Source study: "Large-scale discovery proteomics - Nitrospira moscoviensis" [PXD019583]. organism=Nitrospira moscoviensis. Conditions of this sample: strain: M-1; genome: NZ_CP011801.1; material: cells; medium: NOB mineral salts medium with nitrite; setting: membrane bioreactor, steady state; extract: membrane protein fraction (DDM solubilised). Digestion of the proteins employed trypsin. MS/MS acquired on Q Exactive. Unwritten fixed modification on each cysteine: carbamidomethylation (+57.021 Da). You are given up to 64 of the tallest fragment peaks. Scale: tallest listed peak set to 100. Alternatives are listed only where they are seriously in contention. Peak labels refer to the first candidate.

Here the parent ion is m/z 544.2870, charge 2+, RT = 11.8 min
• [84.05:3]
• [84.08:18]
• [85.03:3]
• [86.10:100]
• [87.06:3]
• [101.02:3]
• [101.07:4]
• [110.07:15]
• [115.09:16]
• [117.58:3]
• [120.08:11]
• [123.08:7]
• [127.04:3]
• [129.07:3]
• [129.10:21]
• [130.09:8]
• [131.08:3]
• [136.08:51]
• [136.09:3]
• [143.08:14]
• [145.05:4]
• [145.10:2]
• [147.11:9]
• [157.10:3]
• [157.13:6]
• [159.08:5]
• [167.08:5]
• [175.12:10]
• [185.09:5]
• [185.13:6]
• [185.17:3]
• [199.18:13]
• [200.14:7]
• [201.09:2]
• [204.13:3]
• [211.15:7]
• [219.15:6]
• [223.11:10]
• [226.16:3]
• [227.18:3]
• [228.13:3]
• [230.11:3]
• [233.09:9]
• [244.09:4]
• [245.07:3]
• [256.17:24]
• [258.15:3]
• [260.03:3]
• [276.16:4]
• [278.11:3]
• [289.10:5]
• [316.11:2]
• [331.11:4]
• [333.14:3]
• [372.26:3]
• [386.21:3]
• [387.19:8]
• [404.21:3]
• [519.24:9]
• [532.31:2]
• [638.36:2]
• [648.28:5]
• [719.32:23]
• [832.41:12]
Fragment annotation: 147.11 (y1+ +K) | 276.16 (y2+ +E) | 404.21 (y3+ +Q) | 519.24 (y4+ +D) | 648.28 (y5+ +E) | 719.32 (y6+ +A) | 832.41 (y7+ +L) | 143.08 (b2+ +AA) | 256.17 (b3+ +L) | 129.10 (y1-H2O+) | 130.09 (y1-NH3+) | 258.15 (y2-H2O+) | 386.21 (y3-H2O+) | 387.19 (y3-NH3+) | 115.09 (a2+) | 157.13 (internal-AL-CO) | 185.13 (internal-AL) | 199.18 (internal-LL-CO) | 201.09 (internal-AE) | 227.18 (internal-LL) | 244.09 (internal-DQ) | 316.11 (internal-AED) | 84.05 (imm E-H2O) | 84.08 (imm K-NH3) | 86.10 (imm L/I) | 101.07 (imm Q)
Proposed peptide: AALLAEDQEK
Confidence: confident
Runners-up: none
Modifications: none
Precursor error: +3.4 ppm
Explained intensity: 59%
Backbone bonds with an ion: 8 of 9
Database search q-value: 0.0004
Source protein: OmpA-like domain-containing protein (NITMOv2_2507, A0A0K2GD97)
Position in protein: 263-272
Residues whose order the peaks leave open: none